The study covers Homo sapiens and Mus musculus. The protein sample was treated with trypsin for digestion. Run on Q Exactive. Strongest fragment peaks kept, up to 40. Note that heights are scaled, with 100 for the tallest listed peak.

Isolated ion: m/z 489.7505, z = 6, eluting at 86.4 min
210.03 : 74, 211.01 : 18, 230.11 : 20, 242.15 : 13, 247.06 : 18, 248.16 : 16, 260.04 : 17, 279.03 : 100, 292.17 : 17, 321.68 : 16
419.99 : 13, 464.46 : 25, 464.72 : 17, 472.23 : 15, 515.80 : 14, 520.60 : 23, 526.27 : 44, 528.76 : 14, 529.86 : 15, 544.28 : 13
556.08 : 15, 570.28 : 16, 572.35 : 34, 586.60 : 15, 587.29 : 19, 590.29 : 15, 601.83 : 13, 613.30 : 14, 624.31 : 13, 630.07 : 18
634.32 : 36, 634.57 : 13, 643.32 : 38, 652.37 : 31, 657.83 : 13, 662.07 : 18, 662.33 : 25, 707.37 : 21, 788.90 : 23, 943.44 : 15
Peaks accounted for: 526.27 y13+++; 643.32 y11++; 634.32 y11-H2O++; 788.90 y13++; 707.37 y12++; 248.16 y2; 321.68 y5++; 472.23 y8++; 943.44 y8; 528.76 y9++
Matches:
1. SALQHEKEGYTIYKTQLGEDHEKTK - 0.90
Modified residues: none
Monoisotopic mass: 2932.4567 Da
Precursor mass error: +0.9 ppm
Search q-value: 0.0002
Precursor neutral mass: 2932.459 Da